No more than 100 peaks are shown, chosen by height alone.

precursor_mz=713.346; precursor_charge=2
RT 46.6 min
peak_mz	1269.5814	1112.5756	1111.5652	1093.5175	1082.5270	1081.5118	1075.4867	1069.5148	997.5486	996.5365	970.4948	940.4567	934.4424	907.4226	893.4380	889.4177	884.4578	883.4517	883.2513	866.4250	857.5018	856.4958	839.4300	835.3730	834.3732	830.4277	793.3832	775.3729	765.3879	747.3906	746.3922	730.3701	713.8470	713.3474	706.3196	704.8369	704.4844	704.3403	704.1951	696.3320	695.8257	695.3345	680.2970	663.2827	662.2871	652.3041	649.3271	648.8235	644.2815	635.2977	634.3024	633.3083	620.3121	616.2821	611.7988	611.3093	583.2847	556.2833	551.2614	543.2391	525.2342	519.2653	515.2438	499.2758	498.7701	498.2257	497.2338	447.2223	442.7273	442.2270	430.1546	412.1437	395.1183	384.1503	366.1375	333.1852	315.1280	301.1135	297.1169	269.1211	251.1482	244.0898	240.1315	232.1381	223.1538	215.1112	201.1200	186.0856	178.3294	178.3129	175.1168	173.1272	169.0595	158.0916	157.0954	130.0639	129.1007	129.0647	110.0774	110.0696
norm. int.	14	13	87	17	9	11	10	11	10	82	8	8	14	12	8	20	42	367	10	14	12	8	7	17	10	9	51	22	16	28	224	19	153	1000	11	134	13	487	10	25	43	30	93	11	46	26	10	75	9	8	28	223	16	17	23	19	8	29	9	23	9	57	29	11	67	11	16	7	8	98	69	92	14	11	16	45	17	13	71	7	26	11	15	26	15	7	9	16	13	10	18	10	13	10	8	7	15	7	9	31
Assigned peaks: 110.0696 is Imm-H, 158.0916 is y_1-NH3, 169.0595 is b_2-H2O, 175.1168 is y_1, 186.0856 is int(GQ), 215.1112 is y_2-NH3, 223.1538 is int(IH-CO), 232.1381 is y_2, 244.0898 is int(QD), 251.1482 is int(IH), 297.1169 is b_3-H2O, 301.1135 is int(GQD), 315.1280 is b_3, 333.1852 is y_3, 412.1437 is b_4-H2O, 430.1546 is b_4, 442.2270 is y_7++, 442.7273 is y_7++ isotope, 498.7701 is y_8++, 499.2758 is y_8++ isotope, 515.2438 is a_5, 519.2653 is y_4, 543.2391 is b_5, 556.2833 is y_9++, 611.3093 is y_10-H2O++, 611.7988 is y_10-NH3++, 616.2821 is y_5-NH3, 620.3121 is y_10++, 633.3083 is y_5, 648.8235 is y_11++, 649.3271 is y_11++ isotope, 652.3041 is a_6, 662.2871 is b_6-H2O, 680.2970 is b_6, 704.3403 is prec-H2O++, 704.8369 is prec-H2O++ isotope, 713.3474 is prec++, 713.8470 is prec++ isotope, 746.3922 is y_6, 747.3906 is y_6 isotope, 765.3879 is a_7, 775.3729 is b_7-H2O, 793.3832 is b_7, 866.4250 is y_7-NH3, 883.4517 is y_7, 884.4578 is y_7 isotope, 889.4177 is b_8-H2O, 907.4226 is b_8, 996.5365 is y_8, 997.5486 is y_8 isotope, 1075.4867 is b_9-H2O, 1111.5652 is y_9, 1112.5756 is y_9 isotope
Peptide: EGQDIHINWTGR
Confidence: confident
Close rivals: none
Mods: none
Elemental formula: C61H92N20O20
Calculated monoisotopic mass: 1424.6797 Da
Matched intensity: 87%
Cleavages seen: 11 of 11
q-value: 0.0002
Neutral mass: 1424.677 Da
Stretches of unproven order: none

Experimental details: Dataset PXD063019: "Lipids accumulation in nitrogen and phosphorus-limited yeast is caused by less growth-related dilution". The study covers Yarrowia lipolytica and Rhodotorula toruloides. Conditions of this sample: strain: IFO0880; material: cells; method: label-free data-dependent acquisition, Orbitrap Fusion Lumos. The protease here was trypsin. Ion dissociation was performed by HCD.